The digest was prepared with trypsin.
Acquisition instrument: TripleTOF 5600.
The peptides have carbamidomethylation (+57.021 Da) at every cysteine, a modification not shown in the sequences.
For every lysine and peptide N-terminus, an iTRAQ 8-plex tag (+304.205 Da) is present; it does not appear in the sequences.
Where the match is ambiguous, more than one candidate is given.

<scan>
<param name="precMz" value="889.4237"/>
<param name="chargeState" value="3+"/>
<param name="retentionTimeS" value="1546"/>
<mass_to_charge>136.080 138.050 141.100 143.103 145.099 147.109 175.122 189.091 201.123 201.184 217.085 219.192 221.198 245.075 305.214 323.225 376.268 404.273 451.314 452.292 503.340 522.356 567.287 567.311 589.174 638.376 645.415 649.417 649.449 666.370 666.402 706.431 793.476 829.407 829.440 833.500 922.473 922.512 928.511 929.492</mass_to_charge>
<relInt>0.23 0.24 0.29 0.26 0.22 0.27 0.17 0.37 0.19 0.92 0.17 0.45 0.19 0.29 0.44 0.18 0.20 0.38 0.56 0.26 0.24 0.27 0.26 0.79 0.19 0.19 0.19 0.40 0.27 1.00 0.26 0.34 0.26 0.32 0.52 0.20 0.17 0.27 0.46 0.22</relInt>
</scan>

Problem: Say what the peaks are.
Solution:
305.214,intact tag
451.314,y1
567.311,b2
638.376,a3
649.417,y3
666.370,b3
706.431,y4
793.476,y5
829.440,b4
922.512,y6
928.511,b5

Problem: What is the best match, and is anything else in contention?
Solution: FDVYVNDEDDEVESGPTK
Probability: 0.99
Alternatives: nothing close